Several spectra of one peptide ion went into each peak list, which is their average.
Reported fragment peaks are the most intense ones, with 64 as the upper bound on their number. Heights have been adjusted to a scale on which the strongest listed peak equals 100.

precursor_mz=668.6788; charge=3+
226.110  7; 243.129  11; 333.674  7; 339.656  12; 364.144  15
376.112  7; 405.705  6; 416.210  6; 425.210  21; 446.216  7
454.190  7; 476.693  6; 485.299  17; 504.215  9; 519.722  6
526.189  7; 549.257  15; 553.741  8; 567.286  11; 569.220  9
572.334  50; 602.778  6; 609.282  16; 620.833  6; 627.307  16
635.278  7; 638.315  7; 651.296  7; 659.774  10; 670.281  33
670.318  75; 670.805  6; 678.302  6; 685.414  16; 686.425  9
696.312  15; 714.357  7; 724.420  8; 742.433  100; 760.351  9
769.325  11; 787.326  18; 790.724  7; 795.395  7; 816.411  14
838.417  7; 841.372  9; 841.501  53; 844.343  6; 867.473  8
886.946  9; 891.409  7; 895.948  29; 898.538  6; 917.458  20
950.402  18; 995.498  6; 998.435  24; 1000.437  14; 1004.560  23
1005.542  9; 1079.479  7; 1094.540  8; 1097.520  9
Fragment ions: 425.210 internal PQGAA, 485.299 y_4, 526.189 internal TTC(cam)Y, 567.286 b_6, 572.334 y_5, 638.315 b_7, 685.414 y_6, 686.425 y_6 M+1, 724.420 y_7-H2O, 742.433 y_7, 838.417 y_16-H2O++, 841.501 y_8, 886.946 y_17-H2O++, 895.948 y_17++, 1000.437 b_10, 1004.560 y_9
Shortlist:
1) NVPQGAATTC(cam)YVGLSPQLK: 99%
Formula: C87H142N24O28S | Monoisotopic mass: 2003.0146 Da | Order taken from the database: N1-V2, P3-A6, T8-C10, P16-K19

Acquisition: Source organism: Zea mays. Fragmentation type: CID.